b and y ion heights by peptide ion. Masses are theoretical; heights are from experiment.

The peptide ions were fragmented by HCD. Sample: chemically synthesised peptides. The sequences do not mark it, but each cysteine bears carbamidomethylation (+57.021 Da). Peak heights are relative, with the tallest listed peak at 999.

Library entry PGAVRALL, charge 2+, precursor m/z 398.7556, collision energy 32
132.102 40 y1
155.081 90 b2
226.119 30 b3
241.148 20 b5++
276.666 30 b6++
333.208 30 b7++
472.324 30 y4
481.288 10 b5
552.325 30 b6
571.393 70 y5
642.430 180 y6
665.409 30 b7
699.451 999 y7

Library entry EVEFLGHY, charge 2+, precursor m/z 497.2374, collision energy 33
182.081 260 y1
229.118 230 b2
245.126 30 y4++
319.140 679 y2
376.162 999 y3
489.246 519 y4
636.314 420 y5
765.357 370 y6

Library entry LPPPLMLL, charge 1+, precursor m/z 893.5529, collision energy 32
132.102 10 y1
211.144 230 b2
245.186 559 y2
308.197 779 b3
376.226 80 y3
405.250 999 b4
518.334 30 b5
586.363 50 y5
649.374 140 b6
683.416 559 y6
762.458 70 b7
780.469 380 y7

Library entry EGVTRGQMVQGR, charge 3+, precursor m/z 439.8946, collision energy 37
175.119 529 y1
180.603 20 y3++
187.071 90 b2
232.140 240 y2
360.199 999 y3
459.267 659 y4
466.248 170 y8++
516.772 509 y9++
566.306 140 y10++
572.282 20 b11++
590.308 350 y5
594.817 270 y11++
718.366 40 y6
728.369 30 b7
775.388 170 y7
859.409 30 b8

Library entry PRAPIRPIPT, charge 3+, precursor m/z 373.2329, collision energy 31
120.066 10 y1
163.103 10 b3++
211.629 20 b4++
217.118 420 y2
254.161 210 b2
325.198 100 b3
346.222 589 b6++
394.748 619 b7++
422.251 20 b4
451.290 999 b8++
535.335 110 b5
691.436 30 b6
788.489 70 b7

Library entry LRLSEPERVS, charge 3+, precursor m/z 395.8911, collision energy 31
106.050 70 y1
235.658 30 b4++
270.192 250 b2
294.161 679 y5++
300.179 20 b5++
361.219 170 y3
383.277 140 b3
470.309 410 b4
490.262 440 y4
491.277 150 b8++
536.791 10 y9++
587.315 999 y5
599.351 330 b5

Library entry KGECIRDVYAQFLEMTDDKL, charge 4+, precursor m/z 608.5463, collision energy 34
132.102 200 y1
186.124 10 b2
260.197 150 y2
296.153 30 y5++
315.166 20 b3
361.673 30 y6++
375.224 160 y3
398.197 10 b10+++
430.208 50 b7++
479.742 90 b8++
490.251 130 y4
561.274 290 b9++
588.281 30 b5
591.298 240 y5
596.793 420 b10++
660.822 999 b11++
722.339 190 y6
734.356 450 b12++
790.898 90 b13++
851.382 230 y7
855.419 60 b14++
859.409 20 b7
958.477 20 b8
964.466 50 y8
1111.534 20 y9
1121.541 10 b9
1192.578 40 b10

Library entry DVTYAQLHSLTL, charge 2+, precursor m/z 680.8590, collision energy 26
132.102 170 y1
215.103 729 b2
233.150 999 y2
316.150 569 b3
479.214 100 b4
523.287 70 y9++
550.251 150 b5
570.325 210 y5
573.811 330 y10++
615.312 280 b11++
683.409 220 y6
791.393 50 b7
811.467 300 y7
882.504 749 y8
928.452 110 b8
1045.568 619 y9
1128.568 579 b10
1146.615 589 y10
1229.616 100 b11

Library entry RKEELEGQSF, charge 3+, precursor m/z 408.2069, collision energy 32
166.086 999 y1
253.118 230 y2
272.148 40 b4++
285.203 40 b2
328.690 110 b5++
393.211 140 b6++
414.246 60 b3
421.722 130 b7++
485.751 50 b8++
543.289 240 b4
656.373 180 b5
785.415 260 b6
842.437 170 b7
970.495 30 b8

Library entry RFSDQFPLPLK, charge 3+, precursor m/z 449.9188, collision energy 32
147.113 310 y1
260.197 160 y2
284.197 110 y5++
304.177 80 b2
357.250 999 y3
391.209 70 b3
470.334 110 y4
506.236 959 b4
567.386 559 y5
634.294 999 b5
714.455 50 y6
781.363 100 b6

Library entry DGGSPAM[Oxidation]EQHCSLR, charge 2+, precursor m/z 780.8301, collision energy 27
173.056 10 b2
175.119 80 y1
230.077 70 b3
288.203 20 y2
317.109 100 b4
375.235 90 y3
485.199 20 b6
535.266 160 y4
538.734 40 y8++
574.253 20 y9++
622.779 999 y10++
632.234 20 b7
666.295 110 y11++
672.325 150 y5
694.806 100 y12++
723.317 360 y13++
800.383 100 y6
889.336 20 b9
929.426 130 y7
1026.395 20 b10
1076.461 70 y8
1147.498 50 y9
1186.425 20 b11
1244.551 170 y10
1386.541 20 b13

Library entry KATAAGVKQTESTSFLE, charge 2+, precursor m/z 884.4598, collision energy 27
148.060 120 y1
200.139 90 b2
261.145 280 y2
301.187 100 b3
372.224 160 b4
408.213 90 y3
443.261 240 b5
495.245 40 y4
500.283 30 b6
543.301 50 b11++
596.293 40 y5
599.351 420 b7
637.341 90 b13++
663.333 110 y12++
680.857 260 b14++
683.325 40 y6
727.446 80 b8
754.391 799 b15++
810.933 999 b16++
820.412 60 y16++
855.505 70 b9
956.552 70 b10
1085.595 150 b11
1169.568 120 y10
1172.627 90 b12
1273.675 80 b13
1325.658 50 y12
1360.707 90 b14
1507.775 50 b15